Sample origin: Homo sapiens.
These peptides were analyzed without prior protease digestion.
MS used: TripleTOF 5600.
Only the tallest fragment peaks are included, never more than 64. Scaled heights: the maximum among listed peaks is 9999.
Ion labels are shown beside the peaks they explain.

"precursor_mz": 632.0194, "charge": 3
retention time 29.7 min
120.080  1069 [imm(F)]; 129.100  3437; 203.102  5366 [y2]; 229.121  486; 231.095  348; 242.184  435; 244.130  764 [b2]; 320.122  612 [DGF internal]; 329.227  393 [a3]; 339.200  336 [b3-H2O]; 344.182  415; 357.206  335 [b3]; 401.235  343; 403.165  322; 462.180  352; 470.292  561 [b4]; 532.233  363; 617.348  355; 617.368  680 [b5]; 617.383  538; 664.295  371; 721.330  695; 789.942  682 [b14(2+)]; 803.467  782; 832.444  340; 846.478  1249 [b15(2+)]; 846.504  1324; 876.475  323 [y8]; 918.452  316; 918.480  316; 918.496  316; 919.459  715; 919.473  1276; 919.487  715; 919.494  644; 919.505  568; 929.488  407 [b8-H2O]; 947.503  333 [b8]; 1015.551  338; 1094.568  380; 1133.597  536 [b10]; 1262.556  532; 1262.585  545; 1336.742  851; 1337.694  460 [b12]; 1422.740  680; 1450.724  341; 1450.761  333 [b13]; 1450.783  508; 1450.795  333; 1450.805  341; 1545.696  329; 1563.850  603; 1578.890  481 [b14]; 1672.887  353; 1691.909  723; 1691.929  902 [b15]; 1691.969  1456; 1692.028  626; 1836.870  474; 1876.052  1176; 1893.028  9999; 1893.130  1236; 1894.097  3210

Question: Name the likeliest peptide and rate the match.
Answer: KDLLFKDSADGFLKIPS, probability 99%

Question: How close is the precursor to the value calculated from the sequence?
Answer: +6.1 ppm, based on a calculated m/z of 632.0155.